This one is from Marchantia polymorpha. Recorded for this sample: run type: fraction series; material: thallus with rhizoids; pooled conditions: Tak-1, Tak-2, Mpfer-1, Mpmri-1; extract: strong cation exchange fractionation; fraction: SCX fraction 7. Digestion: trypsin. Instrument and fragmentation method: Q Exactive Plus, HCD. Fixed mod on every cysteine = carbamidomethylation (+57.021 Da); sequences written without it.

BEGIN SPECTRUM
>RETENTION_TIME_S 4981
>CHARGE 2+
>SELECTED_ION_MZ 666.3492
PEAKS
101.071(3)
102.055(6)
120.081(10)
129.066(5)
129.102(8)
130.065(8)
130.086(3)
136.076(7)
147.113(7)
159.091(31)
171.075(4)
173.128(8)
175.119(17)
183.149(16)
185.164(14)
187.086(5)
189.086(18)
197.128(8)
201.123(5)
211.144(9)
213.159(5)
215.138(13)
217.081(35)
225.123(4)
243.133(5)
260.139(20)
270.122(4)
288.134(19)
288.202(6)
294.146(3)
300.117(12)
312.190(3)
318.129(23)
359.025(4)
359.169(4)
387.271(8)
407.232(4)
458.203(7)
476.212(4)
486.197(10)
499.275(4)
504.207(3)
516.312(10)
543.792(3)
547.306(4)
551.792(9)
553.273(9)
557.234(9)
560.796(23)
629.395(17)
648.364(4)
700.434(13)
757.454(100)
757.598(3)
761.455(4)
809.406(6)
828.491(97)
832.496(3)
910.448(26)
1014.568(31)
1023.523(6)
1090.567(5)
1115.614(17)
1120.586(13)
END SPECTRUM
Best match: SETWAGALEVIR (high, 99%)
Modified residues: none
Molecular formula: C59H94N16O19
Error: -3.2 ppm
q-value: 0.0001
Protein match: MYND-type domain-containing protein (AXG93_4776s1400, A0A176VUD4)
Taxon: Marchantia polymorpha
Stretches of unproven order: S1-E2
Annotation: 757.454 y7, 828.491 y8, 217.081 b2, 1014.568 y9, 159.091 Imm-W, 318.129 b3, 260.139 internal-TW-CO, 288.134 internal-TW, 189.086 a2, 1115.614 y10, 175.119 y1, 629.395 y5, 700.434 y6, 215.138 internal-LE-CO, 300.117 b3-H2O, 486.197 b4-H2O, 516.312 y4, 557.234 b5-H2O, 387.271 y3, 102.055 Imm-E, 288.202 y2, 243.133 internal-LE, 129.066 internal-AG, 225.123 internal-LE-H2O, 499.275 y9-NH3++, 476.212 a4, 270.122 internal-TW-H2O, 359.169 internal-TWA, 504.207 b4, 101.071 internal-AG-CO
Apparently also in the isolation window: VLPLTFDASLEK [z=2] - 147.113 y1, 213.159 b2, 547.306 y5, 809.406 y7, 910.448 y8, 1120.586 y10